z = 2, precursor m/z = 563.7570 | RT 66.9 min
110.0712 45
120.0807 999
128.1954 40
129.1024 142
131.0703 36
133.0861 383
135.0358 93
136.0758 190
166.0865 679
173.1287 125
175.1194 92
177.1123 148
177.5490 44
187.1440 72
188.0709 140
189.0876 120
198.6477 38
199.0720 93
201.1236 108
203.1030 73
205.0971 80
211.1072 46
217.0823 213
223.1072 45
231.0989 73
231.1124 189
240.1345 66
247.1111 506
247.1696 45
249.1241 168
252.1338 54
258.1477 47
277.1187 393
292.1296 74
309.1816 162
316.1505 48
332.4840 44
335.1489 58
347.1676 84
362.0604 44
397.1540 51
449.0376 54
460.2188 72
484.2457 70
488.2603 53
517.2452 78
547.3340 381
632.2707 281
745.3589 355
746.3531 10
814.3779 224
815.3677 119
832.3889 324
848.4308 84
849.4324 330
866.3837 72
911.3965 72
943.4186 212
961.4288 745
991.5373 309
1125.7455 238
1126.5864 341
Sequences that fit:
1) KEMQDLSEF	0.99
Modified residues: none
Error: -1.6 ppm
Explained intensity: 49%
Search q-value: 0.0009
Protein match: PAT complex subunit CCDC47 (CCDC47, Q96A33)
Protein positions: 274-282
Measured neutral mass: 1125.499 Da
Assigned peaks:
y1: 166.0865
b2: 258.1477
b4: 517.2452
b5: 632.2707
b6: 745.3589
b7: 832.3889
b8: 961.4288
y2-H2O: 277.1187
b2-H2O: 240.1345
b7-H2O: 814.3779
b7-NH3: 815.3677
b8-H2O: 943.4186
int LS-CO: 173.1287
int SE-CO: 189.0876
int SE-H2O: 199.0720
int LS: 201.1236
int SE: 217.0823
int DLS: 316.1505
F immonium: 120.0807

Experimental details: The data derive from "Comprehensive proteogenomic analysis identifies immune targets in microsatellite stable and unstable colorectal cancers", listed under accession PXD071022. The sample derives from Homo sapiens. Conditions of this sample: material: primary tumor tissue (colon); clinical group: colorectal adenocarcinoma; extract: HLA class I peptides (W6/32 immunoprecipitation). Digestion: none; peptides measured without protease treatment. The data come from Orbitrap Ascend.